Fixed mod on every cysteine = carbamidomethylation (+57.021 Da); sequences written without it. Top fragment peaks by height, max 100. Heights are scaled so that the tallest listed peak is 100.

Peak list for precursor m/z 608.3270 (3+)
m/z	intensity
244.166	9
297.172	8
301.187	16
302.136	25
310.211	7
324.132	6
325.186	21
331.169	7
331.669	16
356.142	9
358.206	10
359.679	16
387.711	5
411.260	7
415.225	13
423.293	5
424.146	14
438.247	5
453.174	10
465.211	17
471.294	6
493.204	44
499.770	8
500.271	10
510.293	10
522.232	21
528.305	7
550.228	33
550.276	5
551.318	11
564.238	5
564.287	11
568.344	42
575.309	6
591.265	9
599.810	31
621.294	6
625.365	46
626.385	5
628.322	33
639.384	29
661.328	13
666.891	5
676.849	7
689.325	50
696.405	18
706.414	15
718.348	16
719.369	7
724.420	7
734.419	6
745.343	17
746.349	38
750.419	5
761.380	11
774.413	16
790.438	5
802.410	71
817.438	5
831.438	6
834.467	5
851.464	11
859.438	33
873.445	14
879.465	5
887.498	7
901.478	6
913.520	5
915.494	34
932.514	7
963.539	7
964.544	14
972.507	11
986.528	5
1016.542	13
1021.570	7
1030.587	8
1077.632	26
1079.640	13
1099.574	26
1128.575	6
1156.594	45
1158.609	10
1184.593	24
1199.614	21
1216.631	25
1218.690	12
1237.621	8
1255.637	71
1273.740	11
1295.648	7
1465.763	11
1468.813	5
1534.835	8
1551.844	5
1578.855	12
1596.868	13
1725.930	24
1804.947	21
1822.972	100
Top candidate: no peptide assigned

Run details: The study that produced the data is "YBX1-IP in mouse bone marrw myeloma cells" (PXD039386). The analysed material came from Mus musculus. Sample details: material: bone marrow myeloma cells; treatment: immunoprecipitation with anti-YBX1 antibody; extract: YBX1 immunoprecipitate, in-gel trypsin digest. Peptides were generated by digestion with trypsin. Tandem mass spectra were obtained on Q Exactive HF by means of CID fragmentation.